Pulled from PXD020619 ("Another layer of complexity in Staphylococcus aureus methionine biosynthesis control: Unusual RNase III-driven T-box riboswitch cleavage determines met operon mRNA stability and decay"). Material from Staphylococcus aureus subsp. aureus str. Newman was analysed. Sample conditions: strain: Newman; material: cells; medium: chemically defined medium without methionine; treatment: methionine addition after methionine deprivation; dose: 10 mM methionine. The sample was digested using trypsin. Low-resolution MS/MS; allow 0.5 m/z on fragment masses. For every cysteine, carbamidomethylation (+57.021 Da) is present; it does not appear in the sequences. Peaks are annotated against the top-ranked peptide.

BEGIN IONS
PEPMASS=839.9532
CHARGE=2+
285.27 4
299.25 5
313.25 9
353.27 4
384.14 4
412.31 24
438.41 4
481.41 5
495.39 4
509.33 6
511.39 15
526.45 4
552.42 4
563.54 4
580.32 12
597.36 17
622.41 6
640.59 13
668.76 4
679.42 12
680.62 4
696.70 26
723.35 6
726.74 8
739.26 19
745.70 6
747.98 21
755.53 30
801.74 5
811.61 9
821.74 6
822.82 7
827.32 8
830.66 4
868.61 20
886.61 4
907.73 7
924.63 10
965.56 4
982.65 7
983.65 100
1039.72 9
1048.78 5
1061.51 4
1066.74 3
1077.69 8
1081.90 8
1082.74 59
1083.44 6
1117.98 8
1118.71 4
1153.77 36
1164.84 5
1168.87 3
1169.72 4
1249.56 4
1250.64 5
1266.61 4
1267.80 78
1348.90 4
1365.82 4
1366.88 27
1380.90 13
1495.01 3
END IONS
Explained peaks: 299.25 [y2 +NR(+10)], 511.39 [y4 +VL], 640.59 [y5 +E], 755.53 [y6 +D], 868.61 [y7 +L], 983.65 [y8 +D], 1082.74 [y9 +V], 1153.77 [y10 +A], 1267.80 [y11 +N], 1366.88 [y12 +V], 747.98 [y13 2+ +Q], 313.25 [b3 +IAQ], 526.45 [b5 +VN], 597.36 [b6 +A], 696.70 [b7 +V], 811.61 [b8 +D], 924.63 [b9 +L], 1039.72 [b10 +D], 1168.87 [b11 +E], 1380.90 [b13 +VL], 622.41 [y5-H2O], 965.56 [y8-H2O], 1348.90 [y12-H2O], 739.26 [y13-H2O 2+], 509.33 [b5-NH3], 580.32 [b6-NH3], 679.42 [b7-NH3], 907.73 [b9-NH3], 285.27 [a3], 412.31 [y3 or b4]
Ranking:
1) IAQVNAVDLDEVLNR(+10) | 0.99
Backbone bonds with an ion: 11 of 14 | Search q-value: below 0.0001 | Species: Staphylococcus aureus | Order not shown by the fragments: I1-A2, V12-L13, N14-R15